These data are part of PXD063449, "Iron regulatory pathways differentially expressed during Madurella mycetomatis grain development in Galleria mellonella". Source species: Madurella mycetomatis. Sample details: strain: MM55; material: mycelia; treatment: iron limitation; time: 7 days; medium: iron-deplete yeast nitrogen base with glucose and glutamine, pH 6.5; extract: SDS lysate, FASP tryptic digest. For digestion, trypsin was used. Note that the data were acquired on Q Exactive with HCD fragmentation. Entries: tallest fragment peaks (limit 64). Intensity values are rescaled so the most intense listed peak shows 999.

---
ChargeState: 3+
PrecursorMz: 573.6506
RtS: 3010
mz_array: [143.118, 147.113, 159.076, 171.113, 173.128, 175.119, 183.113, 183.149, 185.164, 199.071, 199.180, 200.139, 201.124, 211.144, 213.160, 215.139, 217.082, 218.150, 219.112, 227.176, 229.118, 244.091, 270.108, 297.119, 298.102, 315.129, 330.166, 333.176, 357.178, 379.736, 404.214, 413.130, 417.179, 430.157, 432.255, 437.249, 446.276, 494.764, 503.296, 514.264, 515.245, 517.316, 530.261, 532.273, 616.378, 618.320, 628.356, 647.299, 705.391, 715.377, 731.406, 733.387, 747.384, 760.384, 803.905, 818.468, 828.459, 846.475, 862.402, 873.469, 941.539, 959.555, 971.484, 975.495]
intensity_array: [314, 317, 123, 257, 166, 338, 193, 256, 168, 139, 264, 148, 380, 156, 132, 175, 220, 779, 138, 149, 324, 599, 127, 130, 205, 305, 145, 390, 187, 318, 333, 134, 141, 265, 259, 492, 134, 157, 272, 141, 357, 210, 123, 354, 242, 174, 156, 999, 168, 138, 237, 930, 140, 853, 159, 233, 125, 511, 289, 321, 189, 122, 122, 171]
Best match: KVAFASELLLDQADAK - 99%
Elemental formula: C77H127N19O25
Calculated monoisotopic mass: 1717.9251 Da
Precursor error: +2.9 ppm
Matched intensity: 67%
Bonds covered: 11 of 15
Protein: glutamate--tRNA ligase (MMYC01_207273, A0A175VZ50)
Protein positions: 472-487
Fragment ions: 147.11: y1; 218.15: y2; 333.18: y3; 404.21: y4; 532.27: y5; 647.30: y6; 760.38: y7; 873.47: y8; 446.28: b4; 517.32: b5; 733.39: b7; 846.48: b8; 959.56: b9; 200.14: y2-H2O; 201.12: y2-NH3; 514.26: y5-H2O; 515.25: y5-NH3; 211.14: b2-NH3; 715.38: b7-H2O; 828.46: b8-H2O; 941.54: b9-H2O; 705.39: a7; 143.12: internal-VA-CO; 159.08: internal-AS; 171.11: internal-VA; 199.07: internal-SE-H2O; 199.18: internal-LL-CO; 217.08: internal-SE; 219.11: internal-AF; 227.18: internal-LL; 229.12: internal-LD; 244.09: internal-DQ; 315.13: internal-DQA; 330.17: internal-SEL; 357.18: internal-LDQ; 430.16: internal-DQAD